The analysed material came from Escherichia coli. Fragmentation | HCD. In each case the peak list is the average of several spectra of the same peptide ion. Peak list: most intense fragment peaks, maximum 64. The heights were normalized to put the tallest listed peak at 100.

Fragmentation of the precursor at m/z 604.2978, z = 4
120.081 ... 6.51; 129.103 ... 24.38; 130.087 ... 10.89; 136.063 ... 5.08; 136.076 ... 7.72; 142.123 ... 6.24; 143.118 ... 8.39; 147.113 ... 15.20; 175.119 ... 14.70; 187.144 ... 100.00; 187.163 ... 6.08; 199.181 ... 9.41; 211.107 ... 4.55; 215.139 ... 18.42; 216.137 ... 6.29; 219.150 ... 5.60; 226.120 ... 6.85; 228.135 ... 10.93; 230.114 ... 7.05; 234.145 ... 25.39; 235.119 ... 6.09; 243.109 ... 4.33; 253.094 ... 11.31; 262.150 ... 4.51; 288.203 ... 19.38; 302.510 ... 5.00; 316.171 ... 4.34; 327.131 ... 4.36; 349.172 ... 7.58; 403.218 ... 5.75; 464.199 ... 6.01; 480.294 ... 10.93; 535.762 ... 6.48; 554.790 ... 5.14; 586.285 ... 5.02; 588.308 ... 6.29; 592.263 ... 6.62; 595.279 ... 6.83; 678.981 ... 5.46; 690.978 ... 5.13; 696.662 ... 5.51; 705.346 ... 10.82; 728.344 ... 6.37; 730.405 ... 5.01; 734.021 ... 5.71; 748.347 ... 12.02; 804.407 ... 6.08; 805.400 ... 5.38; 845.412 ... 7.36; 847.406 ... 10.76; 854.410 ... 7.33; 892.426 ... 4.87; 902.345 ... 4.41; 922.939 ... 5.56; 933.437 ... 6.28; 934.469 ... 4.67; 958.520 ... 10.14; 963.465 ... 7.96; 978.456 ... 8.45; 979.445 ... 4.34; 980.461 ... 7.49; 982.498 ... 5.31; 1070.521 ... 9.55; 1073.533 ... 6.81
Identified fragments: 129.103 (y1-H2O), 130.087 (y1-NH3), 147.113 (y1), 187.144 (a2), 215.139 (b2), 216.137 (y2-H2O), 228.135 (int. IN), 234.145 (y2), 243.109 (int. NQ), 349.172 (y3), 464.199 (y4), 535.762 (y9^2), 586.285 (y10^2), 592.263 (y5), 705.346 (y6), 734.021 (y19^3), 804.407 (y7), 805.400 (prec^3), 845.412 (y15-H2O^2), 854.410 (y15^2), 922.939 (y16^2), 933.437 (y8), 978.456 (y17-NH3^2), 1070.521 (y9)
Match: TLINQHGDINHTHEVLQDDSK
Confidence: high
Chemical formula: C101H160N32O37
Matched intensity: 53%
Bond coverage: 13 of 20
Protein: Probable dimethyl sulfoxide reductase chain YnfF (ynfF, P77783)
Residues: 474-494
Protein's organism: Escherichia coli